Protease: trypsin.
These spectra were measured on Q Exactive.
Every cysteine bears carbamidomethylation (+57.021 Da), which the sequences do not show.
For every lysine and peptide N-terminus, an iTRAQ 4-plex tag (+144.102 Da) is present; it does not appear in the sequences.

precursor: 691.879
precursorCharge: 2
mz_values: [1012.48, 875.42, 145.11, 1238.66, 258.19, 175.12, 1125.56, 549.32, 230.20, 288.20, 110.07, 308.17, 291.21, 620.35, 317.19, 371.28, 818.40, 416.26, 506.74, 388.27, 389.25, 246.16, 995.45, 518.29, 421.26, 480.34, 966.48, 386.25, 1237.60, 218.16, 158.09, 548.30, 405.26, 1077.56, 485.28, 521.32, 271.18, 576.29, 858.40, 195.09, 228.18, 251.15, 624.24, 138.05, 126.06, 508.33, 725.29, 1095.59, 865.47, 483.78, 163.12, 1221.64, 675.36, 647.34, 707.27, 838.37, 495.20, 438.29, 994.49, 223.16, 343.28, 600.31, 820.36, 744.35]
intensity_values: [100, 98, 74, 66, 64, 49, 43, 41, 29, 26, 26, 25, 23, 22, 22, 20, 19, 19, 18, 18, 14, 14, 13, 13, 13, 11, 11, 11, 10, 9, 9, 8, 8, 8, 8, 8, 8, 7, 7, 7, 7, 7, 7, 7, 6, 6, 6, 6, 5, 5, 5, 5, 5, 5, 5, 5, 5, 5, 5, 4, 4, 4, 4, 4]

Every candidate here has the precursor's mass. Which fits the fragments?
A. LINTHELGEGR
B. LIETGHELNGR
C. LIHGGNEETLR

C

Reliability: confident, 99%
Peak assignments: 110.07 -> imm. H, 145.11 -> whole tag, 158.09 -> y1-NH3, 175.12 -> y1, 195.09 -> internal HG, 223.16 -> internal IH-CO, 230.20 -> a1, 251.15 -> internal IH, 258.19 -> b1, 271.18 -> y2-NH3, 288.20 -> y2, 308.17 -> internal IHG, 343.28 -> a2, 371.28 -> b2, 389.25 -> y3, 480.34 -> a3, 506.74 -> y9²⁺, 508.33 -> b3, 518.29 -> y4, 647.34 -> y5, 744.35 -> y6-NH3, 818.40 -> y7, 858.40 -> y8-NH3, 865.47 -> b7, 875.42 -> y8, 995.45 -> y9-NH3, 1012.48 -> y9, 1125.56 -> y10